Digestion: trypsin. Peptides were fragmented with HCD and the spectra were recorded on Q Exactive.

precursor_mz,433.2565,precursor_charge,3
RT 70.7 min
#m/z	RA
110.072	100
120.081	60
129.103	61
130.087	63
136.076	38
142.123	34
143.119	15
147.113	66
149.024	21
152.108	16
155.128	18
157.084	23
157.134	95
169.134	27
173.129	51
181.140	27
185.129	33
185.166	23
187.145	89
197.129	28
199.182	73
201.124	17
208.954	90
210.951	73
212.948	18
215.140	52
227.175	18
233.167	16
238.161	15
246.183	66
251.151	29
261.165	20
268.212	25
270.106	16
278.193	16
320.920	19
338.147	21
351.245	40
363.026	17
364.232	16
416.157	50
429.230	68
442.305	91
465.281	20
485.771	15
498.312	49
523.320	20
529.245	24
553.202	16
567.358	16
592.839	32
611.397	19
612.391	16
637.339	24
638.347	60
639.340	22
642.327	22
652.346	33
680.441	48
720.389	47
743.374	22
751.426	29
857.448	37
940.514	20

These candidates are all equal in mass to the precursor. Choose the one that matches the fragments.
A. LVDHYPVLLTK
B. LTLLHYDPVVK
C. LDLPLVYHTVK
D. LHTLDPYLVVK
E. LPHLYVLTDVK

B
b and y ions matched in the spectrum: 2 for A, 10 for B, 3 for C, 6 for D and 3 for E.

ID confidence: 0.99
Ions assigned:
m/z 110.072: immonium H
m/z 442.305: y4
m/z 187.145: a2
m/z 429.230: y7^2
m/z 147.113: y1
m/z 246.183: y2
m/z 130.087: y1-NH3
m/z 129.103: y1-H2O
m/z 215.140: b2
m/z 173.129: y3^2
m/z 416.157: internal HYD
m/z 720.389: y6
m/z 136.076: immonium Y
m/z 857.448: y7
m/z 592.839: y10^2
m/z 197.129: b2-H2O
m/z 529.245: internal LHYD
m/z 465.281: internal TLLH
m/z 485.771: y8^2